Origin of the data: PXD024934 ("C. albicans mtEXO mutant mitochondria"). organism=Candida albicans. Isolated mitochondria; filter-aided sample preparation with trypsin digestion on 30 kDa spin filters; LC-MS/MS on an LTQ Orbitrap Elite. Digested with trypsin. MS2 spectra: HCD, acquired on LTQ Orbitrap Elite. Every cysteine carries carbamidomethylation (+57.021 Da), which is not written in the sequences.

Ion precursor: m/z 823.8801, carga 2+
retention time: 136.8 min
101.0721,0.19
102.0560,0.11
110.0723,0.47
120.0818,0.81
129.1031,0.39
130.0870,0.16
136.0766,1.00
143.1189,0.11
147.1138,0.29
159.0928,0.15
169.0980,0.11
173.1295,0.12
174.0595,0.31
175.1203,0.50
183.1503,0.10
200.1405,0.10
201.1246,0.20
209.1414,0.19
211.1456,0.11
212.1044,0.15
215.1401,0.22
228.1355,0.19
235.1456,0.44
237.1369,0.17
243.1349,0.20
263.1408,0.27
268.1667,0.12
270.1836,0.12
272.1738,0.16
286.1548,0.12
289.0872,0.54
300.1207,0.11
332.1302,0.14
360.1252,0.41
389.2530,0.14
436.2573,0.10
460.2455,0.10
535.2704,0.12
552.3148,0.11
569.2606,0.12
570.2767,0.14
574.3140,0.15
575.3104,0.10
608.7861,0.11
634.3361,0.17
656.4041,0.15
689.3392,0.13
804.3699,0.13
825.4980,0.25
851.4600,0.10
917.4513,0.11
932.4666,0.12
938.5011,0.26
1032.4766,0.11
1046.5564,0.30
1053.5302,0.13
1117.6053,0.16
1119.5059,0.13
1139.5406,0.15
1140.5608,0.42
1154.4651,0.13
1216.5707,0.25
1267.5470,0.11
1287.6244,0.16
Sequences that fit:
1. (ac)-MDAFSDSGELYTIR | secure, 99%
PTMs: acetylation on the N-terminus; Calculated mass: 1645.7294 Da; Matched intensity: 38%; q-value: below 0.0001; Protein: Coatomer subunit epsilon (CAALFM_C500080CA, A0A1D8PMT6); Protein positions: 1-14; Measured neutral mass: 1645.746 Da; Order not fixed by the main ion series: G8-L10, T12-I13
Matched peaks:
101.0721,0.19 ?
102.0560,0.11 immonium E
110.0723,0.47 ?
120.0818,0.81 immonium F
129.1031,0.39 ?
130.0870,0.16 ?
136.0766,1.00 immonium Y
143.1189,0.11 ?
147.1138,0.29 ?
159.0928,0.15 ?
169.0980,0.11 ?
173.1295,0.12 ?
174.0595,0.31 b1
175.1203,0.50 y1
183.1503,0.10 ?
200.1405,0.10 ?
201.1246,0.20 ?
209.1414,0.19 ?
211.1456,0.11 ?
212.1044,0.15 ?
215.1401,0.22 ?
228.1355,0.19 ?
235.1456,0.44 ?
237.1369,0.17 ?
243.1349,0.20 ?
263.1408,0.27 ?
268.1667,0.12 ?
270.1836,0.12 ?
272.1738,0.16 ?
286.1548,0.12 ?
289.0872,0.54 b2
300.1207,0.11 ?
332.1302,0.14 a3
360.1252,0.41 b3
389.2530,0.14 y3
436.2573,0.10 ?
460.2455,0.10 ?
535.2704,0.12 ?
552.3148,0.11 y4
569.2606,0.12 ?
570.2767,0.14 ?
574.3140,0.15 ?
575.3104,0.10 ?
608.7861,0.11 ?
634.3361,0.17 ?
656.4041,0.15 ?
689.3392,0.13 ?
804.3699,0.13 ?
825.4980,0.25 ?
851.4600,0.10 y7
917.4513,0.11 ?
932.4666,0.12 ?
938.5011,0.26 y8
1032.4766,0.11 ?
1046.5564,0.30 ?
1053.5302,0.13 y9
1117.6053,0.16 ?
1119.5059,0.13 ?
1139.5406,0.15 ?
1140.5608,0.42 y10
1154.4651,0.13 ?
1216.5707,0.25 ?
1267.5470,0.11 ?
1287.6244,0.16 y11